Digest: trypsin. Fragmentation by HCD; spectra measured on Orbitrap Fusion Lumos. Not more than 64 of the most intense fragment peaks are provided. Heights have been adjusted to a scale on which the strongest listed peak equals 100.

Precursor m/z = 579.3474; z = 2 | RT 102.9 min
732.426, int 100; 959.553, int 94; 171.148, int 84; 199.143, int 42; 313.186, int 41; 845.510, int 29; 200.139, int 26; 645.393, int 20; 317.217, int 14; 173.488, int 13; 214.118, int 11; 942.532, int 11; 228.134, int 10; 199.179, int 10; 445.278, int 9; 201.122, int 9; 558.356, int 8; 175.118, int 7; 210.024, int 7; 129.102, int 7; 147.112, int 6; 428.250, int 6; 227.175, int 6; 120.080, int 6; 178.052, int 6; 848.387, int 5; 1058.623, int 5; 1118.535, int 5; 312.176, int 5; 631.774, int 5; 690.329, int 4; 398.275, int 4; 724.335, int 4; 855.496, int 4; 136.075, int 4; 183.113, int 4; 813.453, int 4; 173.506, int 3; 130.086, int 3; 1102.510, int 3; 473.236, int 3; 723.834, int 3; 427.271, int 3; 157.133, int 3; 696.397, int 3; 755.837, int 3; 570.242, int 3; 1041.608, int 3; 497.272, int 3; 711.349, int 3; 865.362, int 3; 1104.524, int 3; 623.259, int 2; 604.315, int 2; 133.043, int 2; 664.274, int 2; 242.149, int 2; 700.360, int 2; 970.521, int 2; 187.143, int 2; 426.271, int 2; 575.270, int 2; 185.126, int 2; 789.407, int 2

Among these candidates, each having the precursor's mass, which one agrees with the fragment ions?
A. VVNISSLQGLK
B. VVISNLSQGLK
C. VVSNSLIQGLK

A
Match counts for b and y ions: 12 for A, 7 for B and 7 for C.

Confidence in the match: almost certain, 99%
Identified fragments:
  147.112 y(1)
  317.217 y(3)
  445.278 y(4)
  558.356 y(5)
  645.393 y(6)
  732.426 y(7)
  845.510 y(8)
  959.553 y(9)
  1058.623 y(10)
  199.143 b(2)
  313.186 b(3)
  426.271 b(4)
  129.102 y(1)-H2O
  130.086 y(1)-NH3
  428.250 y(4)-NH3
  942.532 y(9)-NH3
  1041.608 y(10)-NH3
  696.397 b(7)-NH3
  171.148 a(2)
  398.275 a(4)
  183.113 internal-IS-H2O
  200.139 internal-NI-CO
  201.122 internal-IS
  214.118 internal-VN
  228.134 internal-NI
  242.149 internal-LQ